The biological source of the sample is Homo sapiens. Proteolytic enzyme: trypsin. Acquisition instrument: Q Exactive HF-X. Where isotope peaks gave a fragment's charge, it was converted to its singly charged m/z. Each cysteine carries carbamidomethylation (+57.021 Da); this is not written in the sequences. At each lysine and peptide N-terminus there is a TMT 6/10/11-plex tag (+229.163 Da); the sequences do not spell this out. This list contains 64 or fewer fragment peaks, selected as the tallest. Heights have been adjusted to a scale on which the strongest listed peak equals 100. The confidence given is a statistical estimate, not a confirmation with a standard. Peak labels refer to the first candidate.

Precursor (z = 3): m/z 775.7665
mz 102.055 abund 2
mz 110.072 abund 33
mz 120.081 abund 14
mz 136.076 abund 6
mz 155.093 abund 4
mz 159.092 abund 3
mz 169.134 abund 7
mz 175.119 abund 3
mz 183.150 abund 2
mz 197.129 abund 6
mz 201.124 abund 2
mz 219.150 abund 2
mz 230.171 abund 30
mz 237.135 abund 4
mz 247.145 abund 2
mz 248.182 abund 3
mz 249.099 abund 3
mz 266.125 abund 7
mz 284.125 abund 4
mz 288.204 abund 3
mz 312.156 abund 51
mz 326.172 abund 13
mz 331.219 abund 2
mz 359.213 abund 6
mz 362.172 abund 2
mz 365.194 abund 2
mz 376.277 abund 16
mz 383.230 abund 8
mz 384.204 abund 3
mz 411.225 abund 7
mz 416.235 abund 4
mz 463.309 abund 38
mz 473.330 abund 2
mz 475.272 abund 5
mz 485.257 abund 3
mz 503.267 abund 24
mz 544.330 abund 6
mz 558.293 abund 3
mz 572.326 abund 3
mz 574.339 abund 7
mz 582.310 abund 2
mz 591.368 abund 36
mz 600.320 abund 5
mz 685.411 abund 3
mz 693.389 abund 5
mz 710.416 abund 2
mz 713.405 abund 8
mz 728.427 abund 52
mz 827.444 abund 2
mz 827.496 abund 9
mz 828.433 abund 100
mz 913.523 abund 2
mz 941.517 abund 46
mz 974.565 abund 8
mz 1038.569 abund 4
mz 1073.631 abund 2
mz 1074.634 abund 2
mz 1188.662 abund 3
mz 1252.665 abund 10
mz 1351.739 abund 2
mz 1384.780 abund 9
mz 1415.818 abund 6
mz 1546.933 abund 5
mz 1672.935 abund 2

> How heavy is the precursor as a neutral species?
2324.278 Da = 3 × (m/z − 1.00728).

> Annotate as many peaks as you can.
y1 +K at 376.28; y2 +S at 463.31; y3 +Q at 591.37; y4 +H at 728.43; y5 +V at 827.50; y6 +F at 974.57; y7 +V at 1073.63; y8 +D at 1188.66; y10 +PV at 1384.78; b1 +E at 359.21; b2 +G at 416.24; b3 +S at 503.27; b4 +P at 600.32; b5 +L at 713.41; b6 +D at 828.43; b7 +I at 941.52; b8 +P at 1038.57; b10 +VD at 1252.67; b11 +V at 1351.74; y3-NH3 at 574.34; y4-H2O at 710.42; b3-H2O at 485.26; b4-H2O at 582.31; a1 at 331.22; a3 at 475.27; a4 at 572.33; a5 at 685.41; a7 at 913.52; internal-PV-CO at 169.13; internal-PV at 197.13; internal-VF-CO at 219.15; internal-VH at 237.14; internal-VF at 247.15; internal-HQ at 266.13; internal-PVD at 312.16; internal-PLD at 326.17; internal-DVF at 362.17; internal-VHQ at 365.19; internal-FVH at 384.20; internal-PVDV at 411.23; internal-PVDVF at 558.29; Imm-E at 102.06; Imm-H at 110.07; Imm-F at 120.08; cleaved tag at 230.17; y7 isotope at 1074.63

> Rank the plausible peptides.
EGSPLDIPVDVFVHQSK (secure)